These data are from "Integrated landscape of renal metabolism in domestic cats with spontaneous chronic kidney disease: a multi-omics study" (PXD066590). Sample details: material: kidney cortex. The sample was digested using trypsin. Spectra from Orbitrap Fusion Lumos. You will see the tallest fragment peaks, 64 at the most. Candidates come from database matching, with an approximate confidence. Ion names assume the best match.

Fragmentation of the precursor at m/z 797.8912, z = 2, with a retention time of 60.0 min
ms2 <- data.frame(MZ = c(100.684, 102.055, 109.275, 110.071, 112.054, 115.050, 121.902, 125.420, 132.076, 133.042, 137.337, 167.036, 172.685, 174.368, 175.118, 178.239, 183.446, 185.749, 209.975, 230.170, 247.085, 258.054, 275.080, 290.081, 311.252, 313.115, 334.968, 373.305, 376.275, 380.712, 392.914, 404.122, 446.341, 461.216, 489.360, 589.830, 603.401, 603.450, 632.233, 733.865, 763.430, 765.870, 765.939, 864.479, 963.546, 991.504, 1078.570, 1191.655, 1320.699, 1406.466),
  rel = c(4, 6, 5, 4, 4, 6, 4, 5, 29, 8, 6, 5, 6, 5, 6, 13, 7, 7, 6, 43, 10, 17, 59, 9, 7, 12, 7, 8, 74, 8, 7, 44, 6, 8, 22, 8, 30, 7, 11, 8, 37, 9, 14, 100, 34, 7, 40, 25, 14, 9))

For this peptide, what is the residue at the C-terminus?
K (lysine).

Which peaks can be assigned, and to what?
376.275 -> y1 +K(tmt) | 489.360 -> y2 +I | 603.401 -> y3 +N | 763.430 -> y4 +C(cam) | 864.479 -> y5 +T | 963.546 -> y6 +V | 1078.570 -> y7 +D | 1191.655 -> y8 +L | 1320.699 -> y9 +E | 275.080 -> b2 +NC(cam) | 404.122 -> b3 +E | 632.233 -> b5 +LD | 258.054 -> b2-NH3 | 247.085 -> a2 | 290.081 -> int(C(cam)E) | 102.055 -> immonium E | 133.042 -> immonium C(cam) | 230.170 -> whole tag

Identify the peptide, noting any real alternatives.
1. NC(cam)ELDVTC(cam)NIK(tmt) [confident]

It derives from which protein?
Coagulation factor IX (F9, Q6SA95), residues 127 to 137.